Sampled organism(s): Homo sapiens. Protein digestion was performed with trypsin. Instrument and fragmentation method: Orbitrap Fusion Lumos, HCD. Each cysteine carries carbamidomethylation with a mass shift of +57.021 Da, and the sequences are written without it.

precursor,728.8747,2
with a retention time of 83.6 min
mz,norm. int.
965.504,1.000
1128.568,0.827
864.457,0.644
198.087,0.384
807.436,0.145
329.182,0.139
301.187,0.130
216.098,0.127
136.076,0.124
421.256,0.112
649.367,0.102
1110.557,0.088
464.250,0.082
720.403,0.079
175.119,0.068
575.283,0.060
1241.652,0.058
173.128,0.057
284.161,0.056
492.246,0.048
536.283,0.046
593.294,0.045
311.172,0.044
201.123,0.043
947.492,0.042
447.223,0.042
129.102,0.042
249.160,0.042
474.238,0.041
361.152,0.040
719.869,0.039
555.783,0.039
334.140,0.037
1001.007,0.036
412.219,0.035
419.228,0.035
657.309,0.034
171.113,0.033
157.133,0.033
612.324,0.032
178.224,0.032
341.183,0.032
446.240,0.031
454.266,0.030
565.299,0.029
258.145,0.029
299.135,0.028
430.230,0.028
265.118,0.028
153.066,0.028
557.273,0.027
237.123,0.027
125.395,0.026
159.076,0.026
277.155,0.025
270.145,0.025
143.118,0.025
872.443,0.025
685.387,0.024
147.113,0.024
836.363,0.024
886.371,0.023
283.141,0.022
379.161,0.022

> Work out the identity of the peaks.
y1+ +R 175.12
y3+ +FV 421.26
y4+ +D 536.28
y5+ +L 649.37
y6+ +A 720.40
y7+ +S 807.44
y8+ +G 864.46
y9+ +T 965.50
y10+ +Y 1128.57
y11+ +L 1241.65
b3+ +GSA 216.10
b4+ +L 329.18
b5+ +Y 492.25
b6+ +T 593.29
y9-H2O+ 947.49
y10-H2O+ 1110.56
y10-H2O++ 555.78
y11-H2O++ 612.32
b3-H2O+ 198.09
b4-H2O+ 311.17
b5-H2O+ 474.24
b6-H2O+ 575.28
a4+ 301.19
a5+ 464.25
a6+ 565.30
prec-H2O++ 719.87
SA internal 159.08
YT-CO internal 237.12
LY-CO internal 249.16
YT internal 265.12
LY internal 277.16
ALDF internal 447.22
imm. Y 136.08

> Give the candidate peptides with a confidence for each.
{"GSALYTGSALDFVR": 0.99}

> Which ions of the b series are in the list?
b3, b4, b5 and b6.

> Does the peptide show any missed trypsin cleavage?
The peptide contains none.

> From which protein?
Collagen alpha-3(VI) chain (COL6A3, P12111), residues 520 to 533.

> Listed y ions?
y1, y3, y4, y5, y6, y7, y8, y9, y10 and y11.